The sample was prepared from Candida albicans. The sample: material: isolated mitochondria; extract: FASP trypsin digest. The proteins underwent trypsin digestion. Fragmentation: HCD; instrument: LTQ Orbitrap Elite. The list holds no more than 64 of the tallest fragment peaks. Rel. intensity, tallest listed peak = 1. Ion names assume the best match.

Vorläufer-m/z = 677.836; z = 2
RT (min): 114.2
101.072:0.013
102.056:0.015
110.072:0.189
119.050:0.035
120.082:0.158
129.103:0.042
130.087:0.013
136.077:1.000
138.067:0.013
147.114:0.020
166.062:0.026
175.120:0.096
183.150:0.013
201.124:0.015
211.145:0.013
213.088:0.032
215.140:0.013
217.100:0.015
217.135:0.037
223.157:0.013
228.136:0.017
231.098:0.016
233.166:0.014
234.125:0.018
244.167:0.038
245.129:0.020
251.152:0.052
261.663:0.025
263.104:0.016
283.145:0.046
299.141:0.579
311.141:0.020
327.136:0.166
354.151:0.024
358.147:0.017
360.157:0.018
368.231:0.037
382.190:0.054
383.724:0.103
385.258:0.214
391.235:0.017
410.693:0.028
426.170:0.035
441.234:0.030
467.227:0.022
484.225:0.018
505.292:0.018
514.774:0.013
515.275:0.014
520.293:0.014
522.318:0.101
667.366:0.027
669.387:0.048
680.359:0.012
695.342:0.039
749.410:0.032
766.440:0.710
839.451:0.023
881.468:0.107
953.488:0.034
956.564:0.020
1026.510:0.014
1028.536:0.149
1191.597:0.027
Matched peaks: 110.072 (H immonium) | 120.082 (F immonium) | 136.077 (Y immonium) | 175.120 (y1) | 183.150 (PL-CO internal) | 211.145 (PL internal) | 213.088 (DP internal) | 217.135 (PF-CO internal) | 245.129 (PF internal) | 263.104 (FD internal) | 283.145 (YF-CO internal) | 299.141 (a2) | 311.141 (YF internal) | 327.136 (b2) | 360.157 (FDP internal) | 368.231 (y3-NH3) | 382.190 (PFH internal) | 383.724 (y6++) | 385.258 (y3) | 426.170 (YFD internal) | 441.234 (y7++) | 505.292 (y4-NH3) | 514.774 (y8++) | 515.275 (y8++ M+1) | 522.318 (y4) | 669.387 (y5) | 749.410 (y6-NH3) | 766.440 (y6) | 881.468 (y7) | 1028.536 (y8) | 1191.597 (y9)
Sequences that fit:
1. YYFDPFHPLR [99%]
Mods: none; Calculated mass: 1353.6506 Da; Explained intensity: 85%; Backbone bonds with an ion: 8 of 9; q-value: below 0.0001; From protein: Large ribosomal subunit protein bL27m (MRP7, A0A1D8PRG0); Protein's organism: Candida albicans; Neutral mass: 1353.657 Da; Order taken from the database: P8-L9